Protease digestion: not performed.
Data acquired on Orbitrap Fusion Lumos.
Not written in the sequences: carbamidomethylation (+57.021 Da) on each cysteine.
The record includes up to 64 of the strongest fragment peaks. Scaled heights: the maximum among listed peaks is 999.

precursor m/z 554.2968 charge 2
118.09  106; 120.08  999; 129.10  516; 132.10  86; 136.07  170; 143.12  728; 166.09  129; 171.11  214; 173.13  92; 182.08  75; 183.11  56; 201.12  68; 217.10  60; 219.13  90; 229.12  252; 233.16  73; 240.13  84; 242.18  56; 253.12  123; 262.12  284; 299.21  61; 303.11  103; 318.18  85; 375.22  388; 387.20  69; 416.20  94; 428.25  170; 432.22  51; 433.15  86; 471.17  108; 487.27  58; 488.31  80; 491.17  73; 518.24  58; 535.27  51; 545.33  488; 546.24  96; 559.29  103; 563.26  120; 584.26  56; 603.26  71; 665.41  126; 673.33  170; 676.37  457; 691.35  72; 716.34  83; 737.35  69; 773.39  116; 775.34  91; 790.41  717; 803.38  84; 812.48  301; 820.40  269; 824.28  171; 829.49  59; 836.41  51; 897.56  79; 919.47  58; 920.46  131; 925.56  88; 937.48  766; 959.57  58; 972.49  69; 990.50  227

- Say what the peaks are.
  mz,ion
118.09,y1
375.22,y3
488.31,y4
545.33,y5
676.37,y6
790.41,y7
937.48,y8
171.11,b2
318.18,b3
432.22,b4
563.26,b5
990.50,b9
229.12,y2-H2O
773.39,y7-NH3
919.47,y8-H2O
920.46,y8-NH3
546.24,b5-NH3
603.26,b6-NH3
716.34,b7-NH3
972.49,b9-H2O
143.12,a2
535.27,a5
242.18,internal LK
262.12,internal FN
299.21,internal GLK
303.11,internal NMG
416.20,internal NMGL
428.25,internal GLKE
120.08,imm(F)

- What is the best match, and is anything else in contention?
  - GLFNMGLKEV 99%

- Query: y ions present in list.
  y1, y3, y4, y5, y6, y7 and y8.

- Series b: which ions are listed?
  b2, b3, b4, b5 and b9.

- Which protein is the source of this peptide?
  Mastermind-like protein 2 (MAML2, Q8IZL2, Homo sapiens), residues 256 to 265.